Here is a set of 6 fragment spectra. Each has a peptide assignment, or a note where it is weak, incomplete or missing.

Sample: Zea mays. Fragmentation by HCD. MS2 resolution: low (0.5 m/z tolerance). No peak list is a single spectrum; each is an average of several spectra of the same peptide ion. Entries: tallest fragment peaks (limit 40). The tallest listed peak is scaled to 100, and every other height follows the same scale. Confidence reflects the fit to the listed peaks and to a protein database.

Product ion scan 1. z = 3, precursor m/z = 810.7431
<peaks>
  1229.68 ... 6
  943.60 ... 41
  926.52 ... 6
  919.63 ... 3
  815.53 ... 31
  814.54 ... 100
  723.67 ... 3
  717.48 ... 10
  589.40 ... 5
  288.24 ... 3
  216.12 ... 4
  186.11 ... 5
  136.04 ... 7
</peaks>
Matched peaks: y2 +LR at 288.24, y7 at 717.48, y8 +P at 814.54, y9 +E at 943.60, y21-H2O^3 at 723.67, y8 M+1 at 815.53
Ranking:
1. EDKPSVLANTFDAVEPEAAASLR (0.60)

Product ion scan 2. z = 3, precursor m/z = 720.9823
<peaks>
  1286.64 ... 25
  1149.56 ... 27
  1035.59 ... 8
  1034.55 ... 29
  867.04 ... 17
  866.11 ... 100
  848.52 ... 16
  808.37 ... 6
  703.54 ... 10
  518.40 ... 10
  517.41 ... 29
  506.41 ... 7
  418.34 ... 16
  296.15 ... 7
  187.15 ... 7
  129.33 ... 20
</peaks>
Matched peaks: y4 at 418.34, y5 +V at 517.41, y8 +ESD at 848.52, y9 +W at 1034.55, y10 +D at 1149.56, y11 +H at 1286.64, y15^2 at 866.11, y14-H2O^2 at 808.37, y5 M+1 at 518.40, y9 M+1 at 1035.59
Ranking:
1. ALDMPDTMHDWESDVGSVR (0.90)
Monoisotopic mass: 2159.9252 Da
Cleavages seen: 7 of 18
Order taken from the database: A1-M4, P5-M8, E12-D14, G16-R19

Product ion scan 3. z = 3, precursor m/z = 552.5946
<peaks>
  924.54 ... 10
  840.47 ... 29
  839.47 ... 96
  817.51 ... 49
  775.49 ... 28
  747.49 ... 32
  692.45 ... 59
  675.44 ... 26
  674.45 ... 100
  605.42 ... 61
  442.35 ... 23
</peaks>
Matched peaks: y7 at 817.51, b4 at 442.35, b5 +Y at 605.42, b6 +S at 692.45, b7 +M(+15.99) at 839.47, b6-H2O at 674.45, a8 at 924.54, b7 M+1 at 840.47
Ranking:
1. DRIGYSM(+15.99)INDAEQK (0.90)
Monoisotopic mass: 1654.7621 Da
Cleavages seen: 4 of 13
Order taken from the database: D1-G4, I8-K14

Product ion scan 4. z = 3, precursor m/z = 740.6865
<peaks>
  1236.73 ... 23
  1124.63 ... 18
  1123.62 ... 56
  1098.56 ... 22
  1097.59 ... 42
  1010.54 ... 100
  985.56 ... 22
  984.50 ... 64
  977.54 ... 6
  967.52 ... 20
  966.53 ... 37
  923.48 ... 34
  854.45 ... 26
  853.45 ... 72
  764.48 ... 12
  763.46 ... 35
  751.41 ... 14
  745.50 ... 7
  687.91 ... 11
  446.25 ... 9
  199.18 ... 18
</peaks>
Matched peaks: y7 at 763.46, y8 +C(+57.02) at 923.48, y9 +S at 1010.54, y10 +I at 1123.62, y11 +I at 1236.73, b11 at 984.50, b12 +I at 1097.59, y7-H2O at 745.50, b10-H2O at 853.45, b11-H2O at 966.53, y7 M+1 at 764.48, b10-H2O M+1 at 854.45, b11-H2O M+1 at 967.52, b11 M+1 at 985.56, b12 M+1 at 1098.56, y10 M+1 at 1124.63
Ranking:
1. ATHGSGDGSTIIISC(+57.02)SEATDIK (0.60)

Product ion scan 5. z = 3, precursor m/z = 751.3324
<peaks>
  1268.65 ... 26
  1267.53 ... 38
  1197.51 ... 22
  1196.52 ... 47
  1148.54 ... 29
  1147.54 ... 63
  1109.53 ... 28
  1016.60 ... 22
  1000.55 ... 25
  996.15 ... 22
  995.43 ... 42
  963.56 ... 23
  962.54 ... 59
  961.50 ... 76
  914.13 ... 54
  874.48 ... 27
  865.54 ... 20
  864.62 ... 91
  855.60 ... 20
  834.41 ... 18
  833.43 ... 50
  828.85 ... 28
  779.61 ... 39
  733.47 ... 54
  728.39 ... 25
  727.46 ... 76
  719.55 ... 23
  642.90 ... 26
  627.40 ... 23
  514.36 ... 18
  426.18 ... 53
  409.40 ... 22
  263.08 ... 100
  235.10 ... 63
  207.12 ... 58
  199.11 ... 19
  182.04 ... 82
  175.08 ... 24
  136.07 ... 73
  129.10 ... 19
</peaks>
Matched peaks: y1 +R at 175.08, y7 at 727.46, y8 +F at 874.48, y9 +S at 961.50, y10 +W at 1147.54, y11^2 +H at 642.90, y14^2 +SAD at 779.61, y15^2 +V at 828.85, y16^2 +A at 864.62, y17^2 +V at 914.13, y18^2 +Y at 995.43, b2 +DM(+15.99) at 263.08, b3 +Y at 426.18, b18^2 at 996.15, a2 at 235.10, b15^2 or y16-H2O^2 at 855.60, immonium Y at 136.07, y7 M+1 at 728.39, y9 M+1 at 962.54, y10 M+1 at 1148.54
Ranking:
1. DM(+15.99)YVAVSADHWSFPSGHSSR (0.99)
Monoisotopic mass: 2250.9753 Da
Cleavages seen: 12 of 19
Order taken from the database: D1-M2, S7-D9, P14-S18

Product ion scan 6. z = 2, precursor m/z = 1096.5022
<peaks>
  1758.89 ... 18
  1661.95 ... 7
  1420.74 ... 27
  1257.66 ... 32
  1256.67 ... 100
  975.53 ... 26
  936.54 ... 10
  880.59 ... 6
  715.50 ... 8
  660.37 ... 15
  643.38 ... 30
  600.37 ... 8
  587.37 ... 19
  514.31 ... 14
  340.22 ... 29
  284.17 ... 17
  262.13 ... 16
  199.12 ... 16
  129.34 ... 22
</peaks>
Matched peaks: y4 at 587.37, y7 +WSD at 975.53, y10 +PAL at 1256.67, y13 +EIY at 1661.95, y14 +P at 1758.89, b6 at 660.37, b8 +IY at 936.54, y1-H2O at 129.34, b5-NH3 at 514.31, b6-NH3 at 643.38, y10 M+1 at 1257.66
Ranking:
1. DGFNPEIYPALWSDYYNK (0.90)
Monoisotopic mass: 2190.9898 Da
Cleavages seen: 6 of 17
Order taken from the database: D1-N4, I7-Y8, P9-L11, W12-D14, Y15-K18